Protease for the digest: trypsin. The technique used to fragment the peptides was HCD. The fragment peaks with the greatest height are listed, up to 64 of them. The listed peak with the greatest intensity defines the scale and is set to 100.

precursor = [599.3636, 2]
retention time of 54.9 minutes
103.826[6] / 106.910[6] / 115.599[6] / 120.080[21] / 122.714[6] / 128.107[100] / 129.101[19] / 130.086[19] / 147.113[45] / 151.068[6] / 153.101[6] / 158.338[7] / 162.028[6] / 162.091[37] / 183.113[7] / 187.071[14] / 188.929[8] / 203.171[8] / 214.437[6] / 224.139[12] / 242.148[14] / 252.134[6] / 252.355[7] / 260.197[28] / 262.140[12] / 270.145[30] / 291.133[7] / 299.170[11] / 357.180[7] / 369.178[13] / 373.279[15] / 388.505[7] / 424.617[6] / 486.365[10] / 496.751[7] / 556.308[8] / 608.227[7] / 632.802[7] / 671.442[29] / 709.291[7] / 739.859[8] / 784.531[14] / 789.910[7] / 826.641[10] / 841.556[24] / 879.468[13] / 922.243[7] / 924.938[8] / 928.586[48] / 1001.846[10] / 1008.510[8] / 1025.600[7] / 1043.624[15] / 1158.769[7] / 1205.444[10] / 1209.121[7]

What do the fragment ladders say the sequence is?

At charge 2+, a precursor m/z of 599.3636 gives a neutral mass of 1196.713 Da.

y ladder from the C-terminus, baseline water + proton = 19.018:
y1 147.113: +128.095 = K
y2 260.197: +113.084 = L/I
y3 373.279: +113.082 = L/I
y4 486.365: +113.086 = L/I
y6 671.442: +185.077 = possibly A + N, or G + Q
y7 784.531: +113.089 = L/I
y8 841.556: +57.025 = G
y9 928.586: +87.030 = S
Gap between the last y ion and the whole peptide (MH+): 269.13 = a stretch of undetermined residues

Stepping through the b ions from the N-terminus, beginning from a proton (1.007):
b? 270.145: +269.138 = a stretch of undetermined residues
b? 357.180: +87.035 = S

Partial sequence: {269.138}SGL{185.077}LLLK. Each L may be isoleucine.

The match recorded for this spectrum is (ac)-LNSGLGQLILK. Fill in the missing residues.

269.138 Da is (ac)-LN, whose residues add up to 269.138.
185.077 Da is GQ, whose residues add up to 185.080.
Peptide mass: 1196.713 Da (calculated).

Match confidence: 0.99
Interpreted peaks: 128.107 a1 | 928.586 y9 | 147.113 y1 | 270.145 b2 | 671.442 y6 | 260.197 y2 | 841.556 y8 | 130.086 y1-NH3 | 129.101 y1-H2O | 373.279 y3 | 242.148 a2 | 784.531 y7 | 299.170 internal LGQ | 486.365 y4 | 357.180 b3 | 1025.600 y10-NH3 | 252.134 b2-H2O